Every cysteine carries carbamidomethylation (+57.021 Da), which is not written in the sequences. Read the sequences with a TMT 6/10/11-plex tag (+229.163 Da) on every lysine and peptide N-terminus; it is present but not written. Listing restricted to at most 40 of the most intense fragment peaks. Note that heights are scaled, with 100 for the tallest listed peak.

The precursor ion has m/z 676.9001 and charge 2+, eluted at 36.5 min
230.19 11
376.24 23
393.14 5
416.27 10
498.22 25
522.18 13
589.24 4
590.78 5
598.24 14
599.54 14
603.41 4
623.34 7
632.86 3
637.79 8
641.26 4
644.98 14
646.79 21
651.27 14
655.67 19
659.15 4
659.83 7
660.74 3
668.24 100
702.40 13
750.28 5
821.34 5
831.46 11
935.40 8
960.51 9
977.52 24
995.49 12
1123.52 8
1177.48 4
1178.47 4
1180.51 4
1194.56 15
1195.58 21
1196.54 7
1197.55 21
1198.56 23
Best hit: YEEVARK
ID confidence: very strong, 99%
Modifications: only the fixed ones
Monoisotopic mass: 1351.7865 Da
Order not shown by the fragments: none
Peaks accounted for:
  668.24 precursor-H2O^2
  977.52 b6
  376.24 y1
  651.27 b3
  522.18 b2
  702.40 y4
  831.46 y5
  416.27 y5^2
  960.51 y6
  623.34 a3
  393.14 b1
  750.28 b4
  821.34 b5
  603.41 y3

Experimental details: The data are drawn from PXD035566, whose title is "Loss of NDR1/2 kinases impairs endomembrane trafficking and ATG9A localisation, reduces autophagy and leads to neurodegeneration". Taxonomy: Mus musculus. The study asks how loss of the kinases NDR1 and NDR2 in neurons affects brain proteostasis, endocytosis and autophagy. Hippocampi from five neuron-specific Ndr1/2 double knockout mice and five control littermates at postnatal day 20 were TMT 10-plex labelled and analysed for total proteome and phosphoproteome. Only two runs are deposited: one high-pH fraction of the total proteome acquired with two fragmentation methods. Sample conditions: strain: C57BL/6J background; material: hippocampus; time: postnatal day 20; extract: total proteome (phospho-enrichment flow-through), high-pH reversed-phase fraction; tmt mix: 5 control and 5 Ndr1/2 double knockout hippocampi; fraction: high-pH fraction 4. Cleavage enzyme: trypsin. Instrument = Orbitrap Eclipse; fragmentation = CID. Fragments were measured at unit resolution, so match them within 0.5 m/z.